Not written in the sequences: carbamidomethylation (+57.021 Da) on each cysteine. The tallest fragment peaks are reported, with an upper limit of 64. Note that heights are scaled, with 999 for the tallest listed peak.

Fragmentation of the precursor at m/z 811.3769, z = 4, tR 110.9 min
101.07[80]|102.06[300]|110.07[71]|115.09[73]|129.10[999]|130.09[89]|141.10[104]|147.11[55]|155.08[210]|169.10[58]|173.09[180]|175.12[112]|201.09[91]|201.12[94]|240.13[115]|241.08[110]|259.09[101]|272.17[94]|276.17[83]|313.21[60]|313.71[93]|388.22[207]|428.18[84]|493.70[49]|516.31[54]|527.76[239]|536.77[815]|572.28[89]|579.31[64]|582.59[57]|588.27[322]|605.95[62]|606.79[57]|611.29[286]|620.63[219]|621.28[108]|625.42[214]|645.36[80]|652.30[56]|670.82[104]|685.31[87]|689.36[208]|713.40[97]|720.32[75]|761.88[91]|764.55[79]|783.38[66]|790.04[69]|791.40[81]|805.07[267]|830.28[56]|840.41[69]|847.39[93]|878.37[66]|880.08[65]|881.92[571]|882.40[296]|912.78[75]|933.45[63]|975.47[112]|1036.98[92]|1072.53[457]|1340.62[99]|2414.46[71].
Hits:
1. [Acetyl]-MEEGGRDKAPVQPQQS[Phospho]PAAAPGGTDEKPSGK: 90%
Mods: acetylation on the N-terminus and phosphorylation on S16
Theoretical neutral mass: 3241.4711 Da
Precursor error: +2.3 ppm
Explained intensity: 50%
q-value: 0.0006
From protein: 26S proteasome non-ATPase regulatory subunit 2 (PSMD2, Q13200)
Protein's organism: Homo sapiens
Neutral mass: 3241.478 Da
Order taken from the database: M1-V11, P13-Q14, S16-A19, G22-D25, P28-G30
Assigned peaks: 129.10: y1-H2O, 536.77: y11²⁺, 881.92: b16-H3PO4²⁺, 1072.53: y11, 102.06: Imm-E, 527.76: y11-H2O²⁺, 388.22: y4, 240.13: int. PAA, 975.47: y10, 670.82: b12²⁺, 1340.62: b12, 847.39: b15²⁺, 1036.98: b20-H3PO4²⁺, 572.28: y12²⁺, 130.09: y1-NH3, 428.18: int. PGGTD, 101.07: Imm-Q, 645.36: y6, 783.38: b14²⁺, 606.79: b11²⁺, 147.11: y1, 516.31: y5

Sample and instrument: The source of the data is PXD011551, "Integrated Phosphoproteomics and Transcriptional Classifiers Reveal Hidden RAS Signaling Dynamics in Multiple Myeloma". Sample species: Homo sapiens. The sample: health: multiple myeloma; strain: AMO-1; extract: phosphopeptide enrichment (Fe3+-IMAC). Cleaved with trypsin. These are HCD spectra acquired on Q Exactive Plus.